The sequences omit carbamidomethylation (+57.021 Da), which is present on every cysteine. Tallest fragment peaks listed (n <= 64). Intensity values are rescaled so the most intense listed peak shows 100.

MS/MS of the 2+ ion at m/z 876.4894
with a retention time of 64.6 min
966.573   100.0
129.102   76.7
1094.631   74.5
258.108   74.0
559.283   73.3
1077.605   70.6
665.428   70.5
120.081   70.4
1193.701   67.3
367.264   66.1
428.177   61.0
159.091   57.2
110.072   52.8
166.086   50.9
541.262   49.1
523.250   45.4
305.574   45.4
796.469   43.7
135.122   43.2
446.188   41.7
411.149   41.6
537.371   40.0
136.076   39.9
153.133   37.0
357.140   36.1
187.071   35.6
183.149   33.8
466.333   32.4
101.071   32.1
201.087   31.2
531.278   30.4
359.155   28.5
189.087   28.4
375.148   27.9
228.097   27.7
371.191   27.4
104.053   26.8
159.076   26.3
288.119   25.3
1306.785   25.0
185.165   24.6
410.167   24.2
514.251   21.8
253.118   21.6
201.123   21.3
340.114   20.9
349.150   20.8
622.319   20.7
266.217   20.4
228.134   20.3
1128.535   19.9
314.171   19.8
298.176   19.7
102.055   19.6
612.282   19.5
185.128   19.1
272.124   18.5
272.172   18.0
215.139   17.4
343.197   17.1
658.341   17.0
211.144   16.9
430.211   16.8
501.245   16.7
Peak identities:
  153.133 y1
  266.217 y2
  367.264 y3
  466.333 y4
  537.371 y5
  665.428 y7
  796.469 y8
  966.573 y10
  1094.631 y11
  1193.701 y12
  1306.785 y13
  189.087 b2
  375.148 b4
  446.188 b5
  658.341 b7
  135.122 y1-H2O
  1077.605 y11-NH3
  228.097 b3-H2O
  357.140 b4-H2O
  428.177 b5-H2O
  541.262 b6-H2O
  159.076 internal-TG
  185.128 internal-AL
  187.071 internal-GE
  201.087 internal-EA
  201.123 internal-VT
  215.139 internal-TL
  228.134 internal-VQ
  258.108 internal-GEA
  288.119 internal-TGE
  314.171 internal-EAL
  343.197 internal-AAVT
  359.155 internal-TGEA
  371.191 internal-GEAL
  430.211 internal-QGLM
  101.071 Q immonium
  102.055 E immonium
  104.053 M immonium
Proposed peptides:
1) STGEALVQGLMGAAVTLK(+6) [confident, 99%]
PTMs: a heavy SILAC label on K18 | Elemental formula: C69[13C]6H132N20O25S | Precursor error: +2.7 ppm | Explained intensity: 61% | Backbone bonds with an ion: 13 of 17 | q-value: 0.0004 | Protein: Ubiquinone biosynthesis protein COQ9, mitochondrial (Coq9, Q8K1Z0) | Residues: 287-304 | Protein's organism: Mus musculus | Measured neutral mass: 1750.964 Da

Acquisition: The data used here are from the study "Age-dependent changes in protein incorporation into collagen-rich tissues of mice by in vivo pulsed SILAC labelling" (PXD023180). The sample was sourced from Mus musculus. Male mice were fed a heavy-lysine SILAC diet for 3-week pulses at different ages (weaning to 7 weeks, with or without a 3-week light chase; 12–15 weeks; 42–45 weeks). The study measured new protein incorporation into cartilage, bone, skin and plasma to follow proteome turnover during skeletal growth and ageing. Sample details: treatment: pulsed SILAC heavy lysine diet. Protease for the digest: trypsin. Fragmentation was done with HCD.